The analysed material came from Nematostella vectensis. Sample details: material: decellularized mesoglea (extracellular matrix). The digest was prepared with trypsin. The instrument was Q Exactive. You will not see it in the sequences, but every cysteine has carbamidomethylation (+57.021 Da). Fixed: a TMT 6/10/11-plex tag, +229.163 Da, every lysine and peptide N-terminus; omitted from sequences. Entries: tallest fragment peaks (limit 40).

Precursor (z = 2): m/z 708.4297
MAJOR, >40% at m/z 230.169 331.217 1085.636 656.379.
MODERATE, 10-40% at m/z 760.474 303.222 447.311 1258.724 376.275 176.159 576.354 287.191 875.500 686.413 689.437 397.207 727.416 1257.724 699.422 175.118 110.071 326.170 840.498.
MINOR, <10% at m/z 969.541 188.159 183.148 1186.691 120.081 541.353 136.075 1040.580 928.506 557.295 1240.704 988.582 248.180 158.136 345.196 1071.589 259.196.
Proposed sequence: TPLDAIEAK - very high
Mods: only the fixed ones; Elemental formula: C58[13C]8H112N12[15N]2O19; Theoretical neutral mass: 1414.8437 Da; Intensity explained: 73%; Bonds covered: 8 of 8; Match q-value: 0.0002; Precursor neutral mass: 1414.845 Da; Order not shown by the fragments: none
Peak assignments:
  230.169 intact tag
  331.217 b1
  1085.636 y8
  656.379 b4
  760.474 y5
  303.222 a1
  447.311 y2
  376.275 y1
  576.354 y3
  875.500 y6
  689.437 y4
  397.207 int PLDA
  727.416 b5
  699.422 prec-H2O++
  326.170 int PLD
  840.498 b6
  969.541 b7
  541.353 b3
  1040.580 b8
  988.582 y7